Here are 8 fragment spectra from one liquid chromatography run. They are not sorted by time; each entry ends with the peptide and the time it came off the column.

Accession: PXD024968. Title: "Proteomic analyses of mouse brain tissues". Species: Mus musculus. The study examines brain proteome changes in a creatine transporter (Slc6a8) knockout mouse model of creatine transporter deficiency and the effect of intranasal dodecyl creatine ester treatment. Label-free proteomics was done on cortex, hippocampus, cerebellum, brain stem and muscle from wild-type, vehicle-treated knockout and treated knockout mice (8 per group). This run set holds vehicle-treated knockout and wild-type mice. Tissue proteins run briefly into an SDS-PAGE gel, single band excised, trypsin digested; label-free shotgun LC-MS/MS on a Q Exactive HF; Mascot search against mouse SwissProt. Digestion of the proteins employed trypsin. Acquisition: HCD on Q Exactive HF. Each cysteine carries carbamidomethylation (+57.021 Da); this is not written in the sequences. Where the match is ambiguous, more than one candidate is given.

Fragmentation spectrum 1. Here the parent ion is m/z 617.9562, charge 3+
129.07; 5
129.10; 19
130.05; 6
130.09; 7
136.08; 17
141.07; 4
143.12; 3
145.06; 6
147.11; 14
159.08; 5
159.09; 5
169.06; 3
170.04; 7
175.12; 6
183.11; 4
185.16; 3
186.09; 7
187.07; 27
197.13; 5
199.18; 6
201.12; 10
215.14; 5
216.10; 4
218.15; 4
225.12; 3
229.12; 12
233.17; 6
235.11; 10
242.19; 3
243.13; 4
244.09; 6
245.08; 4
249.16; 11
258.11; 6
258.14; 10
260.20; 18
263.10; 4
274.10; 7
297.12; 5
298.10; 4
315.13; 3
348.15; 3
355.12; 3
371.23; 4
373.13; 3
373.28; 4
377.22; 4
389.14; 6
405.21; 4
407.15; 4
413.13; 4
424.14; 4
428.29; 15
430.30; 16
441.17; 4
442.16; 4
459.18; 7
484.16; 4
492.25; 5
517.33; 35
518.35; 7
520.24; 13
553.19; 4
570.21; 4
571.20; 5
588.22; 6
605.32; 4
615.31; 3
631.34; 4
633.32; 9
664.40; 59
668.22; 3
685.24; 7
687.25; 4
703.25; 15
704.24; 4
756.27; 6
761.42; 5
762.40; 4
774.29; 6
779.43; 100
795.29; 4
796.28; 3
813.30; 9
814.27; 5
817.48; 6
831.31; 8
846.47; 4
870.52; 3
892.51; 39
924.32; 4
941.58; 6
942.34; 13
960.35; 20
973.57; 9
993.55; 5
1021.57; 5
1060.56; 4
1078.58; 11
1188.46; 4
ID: SGEGQEDAGELDFSGLLK (99%)
Peaks accounted for: y1 (147.11), y2 (260.20), y3 (373.28), y4 (430.30), y5 (517.33), y6 (664.40), y7 (779.43), y8 (892.51), y10 (1078.58), b2 (145.06), b3 (274.10), b5 (459.18), b6 (588.22), b7 (703.25), b8 (774.29), b9 (831.31), b10 (960.35), b12 (1188.46), y1-H2O (129.10), y1-NH3 (130.09), y2-H2O (242.19), y7-H2O (761.42), y7-NH3 (762.40), y10-H2O (1060.56), b5-H2O (441.17), b5-NH3 (442.16), b6-H2O (570.21), b6-NH3 (571.20), b7-H2O (685.24), b9-H2O (813.30), b10-H2O (942.34), internal AG (129.07), internal GE-CO (159.08), internal GE-H2O (169.06), internal GQ (186.09), internal GE (187.07), internal LD-CO (201.12), internal EL-CO (215.14), internal EL-H2O (225.12), internal LD (229.12), internal FS (235.11), internal EL (243.13), internal ED (245.08), internal QE (258.11), internal SGL (258.14), internal DF (263.10), internal EGQ-H2O (297.12), internal EGQ (315.13), internal QED-H2O (355.12), internal SGLL (371.23), internal QED (373.13), internal FSGL (405.21), internal DFSG (407.15)
Eluted at 76.9 min

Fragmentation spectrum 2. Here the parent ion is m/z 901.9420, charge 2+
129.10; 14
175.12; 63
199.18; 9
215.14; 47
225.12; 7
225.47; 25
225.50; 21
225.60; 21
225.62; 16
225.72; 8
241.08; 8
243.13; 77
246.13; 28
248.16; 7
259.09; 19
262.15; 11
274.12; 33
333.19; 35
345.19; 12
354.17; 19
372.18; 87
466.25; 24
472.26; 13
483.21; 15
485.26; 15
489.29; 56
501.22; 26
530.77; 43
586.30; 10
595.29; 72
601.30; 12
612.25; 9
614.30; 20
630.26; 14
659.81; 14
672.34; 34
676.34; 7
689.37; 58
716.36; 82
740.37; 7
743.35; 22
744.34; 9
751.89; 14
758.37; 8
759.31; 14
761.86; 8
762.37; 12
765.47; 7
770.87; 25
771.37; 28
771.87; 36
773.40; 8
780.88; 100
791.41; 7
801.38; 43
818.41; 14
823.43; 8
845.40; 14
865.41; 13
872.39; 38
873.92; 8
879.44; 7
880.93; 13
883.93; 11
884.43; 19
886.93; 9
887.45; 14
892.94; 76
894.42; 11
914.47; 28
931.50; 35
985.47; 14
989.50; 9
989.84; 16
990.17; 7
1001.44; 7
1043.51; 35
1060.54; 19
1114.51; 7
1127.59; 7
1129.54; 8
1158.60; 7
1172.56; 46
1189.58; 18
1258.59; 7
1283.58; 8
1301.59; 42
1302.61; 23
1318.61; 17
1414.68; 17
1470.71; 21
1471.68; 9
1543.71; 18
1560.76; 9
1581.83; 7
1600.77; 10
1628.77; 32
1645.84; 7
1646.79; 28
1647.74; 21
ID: IEELEEEIEAERASR (99%)
Peaks accounted for: y1 (175.12), y2 (262.15), y3 (333.19), y4 (489.29), y6 (689.37), y7 (818.41), y8 (931.50), y8++ (466.25), y9 (1060.54), y9++ (530.77), y10 (1189.58), y10++ (595.29), y11 (1318.61), y11++ (659.81), y12++ (716.36), y13 (1560.76), y13++ (780.88), y14++ (845.40), b2 (243.13), b3 (372.18), b4 (485.26), b5 (614.30), b6 (743.35), b7 (872.39), b8 (985.47), b9 (1114.51), b12 (1470.71), b13++ (771.37), b14 (1628.77), y4-NH3 (472.26), y5-NH3 (601.30), y6-NH3 (672.34), y7-NH3 (801.38), y8-NH3 (914.47), y9-NH3 (1043.51), y10-NH3 (1172.56), y11-NH3 (1301.59), y12-NH3 (1414.68), y13-NH3 (1543.71), y13-H2O++ (771.87), b2-H2O (225.12), b3-H2O (354.17), b13-H2O++ (762.37), a2 (215.14), a14 (1600.77), precursor-H2O++ (892.94), internal EE-H2O (241.08), internal EE (259.09), internal EELE (501.22)
Eluted at 46.8 min

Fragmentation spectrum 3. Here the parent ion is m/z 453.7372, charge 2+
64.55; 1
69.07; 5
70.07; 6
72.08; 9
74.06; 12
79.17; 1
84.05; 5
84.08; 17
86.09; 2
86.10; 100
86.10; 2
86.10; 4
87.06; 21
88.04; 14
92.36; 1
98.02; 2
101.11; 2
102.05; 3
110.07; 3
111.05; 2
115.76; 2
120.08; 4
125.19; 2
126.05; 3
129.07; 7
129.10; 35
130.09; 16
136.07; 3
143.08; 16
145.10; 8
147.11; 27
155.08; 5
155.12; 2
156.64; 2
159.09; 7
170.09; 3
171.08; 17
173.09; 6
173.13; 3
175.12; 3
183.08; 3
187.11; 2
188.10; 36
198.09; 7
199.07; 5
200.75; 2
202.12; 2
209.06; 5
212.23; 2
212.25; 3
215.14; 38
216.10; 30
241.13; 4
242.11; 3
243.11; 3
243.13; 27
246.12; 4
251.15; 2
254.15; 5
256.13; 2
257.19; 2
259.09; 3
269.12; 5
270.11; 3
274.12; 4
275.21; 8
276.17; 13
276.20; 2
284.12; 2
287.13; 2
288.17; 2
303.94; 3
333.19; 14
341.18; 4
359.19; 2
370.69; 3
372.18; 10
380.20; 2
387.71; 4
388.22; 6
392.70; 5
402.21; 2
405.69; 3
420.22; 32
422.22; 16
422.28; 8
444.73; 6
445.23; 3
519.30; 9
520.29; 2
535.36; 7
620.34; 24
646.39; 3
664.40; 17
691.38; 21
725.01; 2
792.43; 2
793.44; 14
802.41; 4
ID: NTATVSWK (99%)
Peaks accounted for: y1 (147.11), y2 (333.19), y3 (420.22), y5 (620.34), y6 (691.38), y7 (792.43), b2 (216.10), b3 (287.13), y1-H2O (129.10), y1-NH3 (130.09), y3-H2O (402.21), y7-H2O++ (387.71), b2-H2O (198.09), b2-NH3 (199.07), b3-H2O (269.12), b3-NH3 (270.11), a1 (87.06), a2 (188.10), precursor-H2O++ (444.73), precursor-NH3++ (445.23), internal ATVS (359.19), imm V (72.08), imm T (74.06), imm K-NH3 (84.08), imm K (101.11), imm W (159.09)
Apparently also in the isolation window: IEEIFKK, charge 2, m/z 453.77; its peaks: b2 (243.13), y2 (275.21), b3 (372.18), y3 (422.28), y4 (535.36), y5 (664.40), y6 (793.44)
Eluted at 25.8 min

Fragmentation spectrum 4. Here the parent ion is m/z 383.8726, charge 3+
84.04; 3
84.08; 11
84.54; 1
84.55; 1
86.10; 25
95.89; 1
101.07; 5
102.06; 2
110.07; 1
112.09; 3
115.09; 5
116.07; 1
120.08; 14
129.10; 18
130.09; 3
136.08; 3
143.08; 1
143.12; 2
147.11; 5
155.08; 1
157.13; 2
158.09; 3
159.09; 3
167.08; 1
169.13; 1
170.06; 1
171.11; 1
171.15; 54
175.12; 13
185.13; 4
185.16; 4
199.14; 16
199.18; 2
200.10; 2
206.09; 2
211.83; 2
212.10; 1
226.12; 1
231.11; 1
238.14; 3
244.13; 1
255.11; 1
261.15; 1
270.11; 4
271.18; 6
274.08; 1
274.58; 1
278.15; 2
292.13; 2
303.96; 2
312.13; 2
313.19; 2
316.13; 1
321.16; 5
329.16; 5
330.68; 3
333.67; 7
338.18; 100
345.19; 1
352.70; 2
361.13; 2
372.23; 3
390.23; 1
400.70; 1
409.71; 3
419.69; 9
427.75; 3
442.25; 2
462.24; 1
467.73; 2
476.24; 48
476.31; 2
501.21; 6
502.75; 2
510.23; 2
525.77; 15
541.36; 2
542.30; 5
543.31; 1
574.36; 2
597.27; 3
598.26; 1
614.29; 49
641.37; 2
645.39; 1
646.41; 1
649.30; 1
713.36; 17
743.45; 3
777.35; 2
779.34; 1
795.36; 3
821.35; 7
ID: VVLGDRGDYR (99%)
Peaks accounted for: y1 (175.12), y2 (338.18), y4 (510.23), y5++ (333.67), y7++ (419.69), y8++ (476.24), y9++ (525.77), b2 (199.14), y1-NH3 (158.09), y2-NH3 (321.16), y7-NH3 (821.35), y8-NH3++ (467.73), a2 (171.15), internal LG-CO (143.12), internal LG (171.11), internal GDR (329.16), imm L/I (86.10), imm R-NH3 (112.09), imm Y (136.08)
Eluted at 22.2 min

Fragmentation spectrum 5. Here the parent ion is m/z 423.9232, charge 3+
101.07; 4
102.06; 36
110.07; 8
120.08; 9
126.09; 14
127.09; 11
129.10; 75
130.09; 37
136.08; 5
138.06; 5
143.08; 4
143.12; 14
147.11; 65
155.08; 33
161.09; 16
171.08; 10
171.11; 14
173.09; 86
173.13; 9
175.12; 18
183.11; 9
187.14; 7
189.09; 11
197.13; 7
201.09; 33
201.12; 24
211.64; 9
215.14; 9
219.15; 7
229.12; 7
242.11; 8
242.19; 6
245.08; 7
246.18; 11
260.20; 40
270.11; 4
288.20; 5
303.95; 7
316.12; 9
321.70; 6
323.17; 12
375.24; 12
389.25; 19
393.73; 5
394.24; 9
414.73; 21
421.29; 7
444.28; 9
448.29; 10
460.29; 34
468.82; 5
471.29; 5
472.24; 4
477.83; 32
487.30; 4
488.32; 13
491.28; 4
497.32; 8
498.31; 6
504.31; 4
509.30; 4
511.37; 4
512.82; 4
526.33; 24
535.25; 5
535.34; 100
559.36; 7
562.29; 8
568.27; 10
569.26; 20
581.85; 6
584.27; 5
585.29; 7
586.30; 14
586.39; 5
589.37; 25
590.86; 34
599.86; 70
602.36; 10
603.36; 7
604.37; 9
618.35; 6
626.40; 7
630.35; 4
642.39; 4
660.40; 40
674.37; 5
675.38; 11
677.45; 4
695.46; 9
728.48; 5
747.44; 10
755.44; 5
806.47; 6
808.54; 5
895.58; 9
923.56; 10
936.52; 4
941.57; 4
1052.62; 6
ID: AEDLLRKPTVK (99%)
Peaks accounted for: y1 (147.11), y2 (246.18), y4 (444.28), y6 (728.48), y7++ (421.29), y8++ (477.83), y9++ (535.34), y10++ (599.86), b2 (201.09), b3 (316.12), y1-H2O (129.10), y1-NH3 (130.09), y8-H2O++ (468.82), y9-H2O++ (526.33), y10-H2O++ (590.86), a2 (173.09), internal LLRK (511.37), imm E (102.06)
Apparently also in the isolation window: TSATLTVR, charge 2, m/z 424.75; its peaks: y1 (175.12), b2 (189.09), y3 (375.24), y4 (488.32), y5 (589.37), y6 (660.40), b7 (674.37), y7 (747.44)
Eluted at 21.7 min

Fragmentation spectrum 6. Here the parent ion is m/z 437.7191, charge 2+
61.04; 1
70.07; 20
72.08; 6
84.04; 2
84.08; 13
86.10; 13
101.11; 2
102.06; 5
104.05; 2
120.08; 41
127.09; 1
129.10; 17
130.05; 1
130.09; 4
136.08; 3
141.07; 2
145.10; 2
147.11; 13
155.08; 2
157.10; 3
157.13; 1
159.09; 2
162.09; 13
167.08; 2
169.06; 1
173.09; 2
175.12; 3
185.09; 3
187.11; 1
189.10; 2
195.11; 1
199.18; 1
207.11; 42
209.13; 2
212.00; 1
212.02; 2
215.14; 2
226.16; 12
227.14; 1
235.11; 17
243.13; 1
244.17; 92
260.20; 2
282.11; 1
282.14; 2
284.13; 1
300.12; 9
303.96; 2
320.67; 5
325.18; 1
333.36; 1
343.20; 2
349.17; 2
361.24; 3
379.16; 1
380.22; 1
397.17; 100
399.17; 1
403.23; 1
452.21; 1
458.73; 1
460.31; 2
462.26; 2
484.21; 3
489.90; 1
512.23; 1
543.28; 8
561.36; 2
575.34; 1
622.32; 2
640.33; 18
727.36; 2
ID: FSPPSDPK (99%)
Peaks accounted for: y1 (147.11), y2 (244.17), y5 (543.28), y6 (640.33), y6++ (320.67), y7 (727.36), b2 (235.11), y1-H2O (129.10), y1-NH3 (130.09), y2-H2O (226.16), y2-NH3 (227.14), y6-H2O (622.32), a2 (207.11), internal SP-CO (157.10), internal SP-H2O (167.08), internal SP (185.09), internal PP (195.11), internal PSD-H2O (282.11), internal SPP (282.14), internal PSD (300.12), internal PPSD (397.17), imm P (70.07), imm K-NH3 (84.08), imm K (101.11), imm F (120.08)
Eluted at 23.0 min

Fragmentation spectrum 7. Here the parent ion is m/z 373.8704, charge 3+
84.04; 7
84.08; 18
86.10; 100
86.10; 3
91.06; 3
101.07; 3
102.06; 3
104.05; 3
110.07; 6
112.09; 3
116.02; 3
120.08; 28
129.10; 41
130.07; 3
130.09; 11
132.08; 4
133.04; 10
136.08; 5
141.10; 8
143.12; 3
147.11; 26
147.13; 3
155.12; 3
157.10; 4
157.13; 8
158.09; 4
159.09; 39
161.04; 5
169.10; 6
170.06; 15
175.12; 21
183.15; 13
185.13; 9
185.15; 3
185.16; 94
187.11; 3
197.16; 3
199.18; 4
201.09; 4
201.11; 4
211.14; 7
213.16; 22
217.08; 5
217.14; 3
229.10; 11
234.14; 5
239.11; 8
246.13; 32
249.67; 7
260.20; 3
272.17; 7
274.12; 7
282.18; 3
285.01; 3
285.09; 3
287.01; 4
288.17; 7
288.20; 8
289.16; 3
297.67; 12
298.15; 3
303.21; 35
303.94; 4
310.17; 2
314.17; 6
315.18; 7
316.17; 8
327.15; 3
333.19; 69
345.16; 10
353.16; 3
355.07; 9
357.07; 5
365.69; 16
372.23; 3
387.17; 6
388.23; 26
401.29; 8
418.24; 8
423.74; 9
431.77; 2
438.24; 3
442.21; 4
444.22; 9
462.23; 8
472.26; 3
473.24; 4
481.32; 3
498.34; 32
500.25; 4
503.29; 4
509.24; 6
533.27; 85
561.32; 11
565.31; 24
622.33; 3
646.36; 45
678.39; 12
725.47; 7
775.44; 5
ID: CIAPIFDKR (99%)
Peaks accounted for: y1 (175.12), y2 (303.21), y3 (418.24), y4 (565.31), y5 (678.39), y6 (775.44), y6++ (388.23), y7++ (423.74), b2 (274.12), b3 (345.16), b4 (442.21), b8++ (473.24), y1-NH3 (158.09), b3-H2O (327.15), a1 (133.04), a2 (246.13), internal IAP (282.18), imm K-NH3 (84.08), imm L/I (86.10), imm R-NH3 (112.09), imm F (120.08)
Eluted at 37.4 min

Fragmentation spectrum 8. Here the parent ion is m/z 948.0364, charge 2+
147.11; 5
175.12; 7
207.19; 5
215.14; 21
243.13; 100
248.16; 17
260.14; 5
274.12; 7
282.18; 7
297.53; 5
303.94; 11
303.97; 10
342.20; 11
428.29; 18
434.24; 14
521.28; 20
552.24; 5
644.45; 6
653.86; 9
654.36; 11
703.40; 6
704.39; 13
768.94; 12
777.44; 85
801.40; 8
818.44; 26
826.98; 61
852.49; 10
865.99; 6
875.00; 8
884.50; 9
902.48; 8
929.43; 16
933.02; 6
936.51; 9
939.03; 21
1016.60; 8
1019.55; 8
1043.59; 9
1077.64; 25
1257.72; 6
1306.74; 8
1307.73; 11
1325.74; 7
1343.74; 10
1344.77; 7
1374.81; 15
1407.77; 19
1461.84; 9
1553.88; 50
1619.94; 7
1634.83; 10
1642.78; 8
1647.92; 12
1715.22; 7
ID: IEVPISGRPKPSISWTK (99%)
Peaks accounted for: y1 (147.11), y2 (248.16), y3 (434.24), y4 (521.28), y7 (818.44), y9 (1043.59), y12 (1343.74), y14 (1553.88), y14++ (777.44), y15++ (826.98), b2 (243.13), b3 (342.20), b8 (852.49), b10 (1077.64), b13 (1374.81), b14 (1461.84), b15 (1647.92), y12-H2O (1325.74), y14-NH3++ (768.94), a2 (215.14), precursor-H2O++ (939.03), internal SW (274.12)
Eluted at 44.3 min